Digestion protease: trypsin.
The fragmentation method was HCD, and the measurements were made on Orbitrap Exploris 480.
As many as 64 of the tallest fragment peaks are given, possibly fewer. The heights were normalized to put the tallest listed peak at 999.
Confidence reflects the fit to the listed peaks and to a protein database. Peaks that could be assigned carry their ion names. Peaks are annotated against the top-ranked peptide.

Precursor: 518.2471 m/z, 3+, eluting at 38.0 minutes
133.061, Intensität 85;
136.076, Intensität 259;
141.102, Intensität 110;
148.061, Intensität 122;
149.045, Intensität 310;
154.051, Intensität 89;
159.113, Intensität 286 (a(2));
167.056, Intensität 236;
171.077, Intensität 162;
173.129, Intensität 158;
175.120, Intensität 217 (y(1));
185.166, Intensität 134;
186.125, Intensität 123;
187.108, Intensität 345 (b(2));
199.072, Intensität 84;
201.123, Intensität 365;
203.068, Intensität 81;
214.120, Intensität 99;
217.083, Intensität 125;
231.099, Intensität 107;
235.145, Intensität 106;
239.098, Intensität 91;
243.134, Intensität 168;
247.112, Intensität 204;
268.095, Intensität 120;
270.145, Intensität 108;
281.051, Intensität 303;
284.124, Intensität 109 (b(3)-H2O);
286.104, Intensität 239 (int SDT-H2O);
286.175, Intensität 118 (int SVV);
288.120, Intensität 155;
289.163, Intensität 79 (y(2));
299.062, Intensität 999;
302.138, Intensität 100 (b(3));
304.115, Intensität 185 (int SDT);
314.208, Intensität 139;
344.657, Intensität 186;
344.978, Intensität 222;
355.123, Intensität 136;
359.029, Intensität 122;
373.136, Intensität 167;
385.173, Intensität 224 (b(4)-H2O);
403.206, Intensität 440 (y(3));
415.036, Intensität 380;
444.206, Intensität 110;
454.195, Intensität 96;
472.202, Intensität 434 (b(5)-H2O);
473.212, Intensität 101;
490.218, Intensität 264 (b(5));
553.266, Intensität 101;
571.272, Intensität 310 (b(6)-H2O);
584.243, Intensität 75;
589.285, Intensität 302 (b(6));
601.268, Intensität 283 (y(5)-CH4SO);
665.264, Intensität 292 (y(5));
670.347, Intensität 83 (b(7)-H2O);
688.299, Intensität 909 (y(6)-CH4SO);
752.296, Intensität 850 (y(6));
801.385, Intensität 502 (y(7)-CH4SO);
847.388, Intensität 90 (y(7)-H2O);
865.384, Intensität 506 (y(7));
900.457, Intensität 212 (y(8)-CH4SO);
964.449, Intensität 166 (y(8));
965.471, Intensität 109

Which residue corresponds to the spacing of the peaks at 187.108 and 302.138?
The step is 115.030; aspartate (D) has residue mass 115.027 and matches it.

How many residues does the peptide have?
It contains 14 residues.

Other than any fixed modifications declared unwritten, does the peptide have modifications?
Yes. To be listed: oxidation on M10.

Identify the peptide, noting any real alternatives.
VSDTSVVLSM(ox)DNNR
Match confidence: confident

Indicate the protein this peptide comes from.
Keratin, type II cytoskeletal 5 (KRT5, P13647), residues 318 to 331; it is shared, with other genes numbering 1.